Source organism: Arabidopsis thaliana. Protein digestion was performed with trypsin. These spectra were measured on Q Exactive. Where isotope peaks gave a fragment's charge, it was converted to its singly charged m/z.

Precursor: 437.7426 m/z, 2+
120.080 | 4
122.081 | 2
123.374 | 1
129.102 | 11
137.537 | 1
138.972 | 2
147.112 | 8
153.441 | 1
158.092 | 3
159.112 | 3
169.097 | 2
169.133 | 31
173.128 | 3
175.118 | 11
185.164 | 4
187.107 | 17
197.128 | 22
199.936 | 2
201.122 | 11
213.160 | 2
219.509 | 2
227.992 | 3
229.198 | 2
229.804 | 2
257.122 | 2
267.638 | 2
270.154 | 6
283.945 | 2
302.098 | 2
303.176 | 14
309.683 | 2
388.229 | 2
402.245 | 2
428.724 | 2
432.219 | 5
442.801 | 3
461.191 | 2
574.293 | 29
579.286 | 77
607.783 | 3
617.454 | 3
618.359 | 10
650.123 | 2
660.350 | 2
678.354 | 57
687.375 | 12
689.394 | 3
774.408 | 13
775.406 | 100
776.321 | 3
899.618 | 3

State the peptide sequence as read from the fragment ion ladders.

Precursor m/z 437.7426 at 2+ works out to 873.471 Da neutral mass.

y series, C-terminal end first, starting from the mass of water plus a proton (19.018):
y1 175.118: +156.100 = R
y2 303.176: +128.058 = Q
y3 432.219: +129.043 = E
y4 579.286: +147.067 = F
y5 678.354: +99.068 = V
y6 775.406: +97.052 = P
Last y -> MH+ (whole peptide): 99.07 = V

matched_peptide = VPVFEQR; calculated_mass = 873.471 Da.

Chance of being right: 0.99
Annotation:
ion	m/z
y6	775.41
y4	579.29
y5	678.35
a2	169.13
b2	197.13
y2	303.18
y1	175.12
y3	432.22
immonium F	120.08
y1-NH3	158.09
y5-H2O	660.35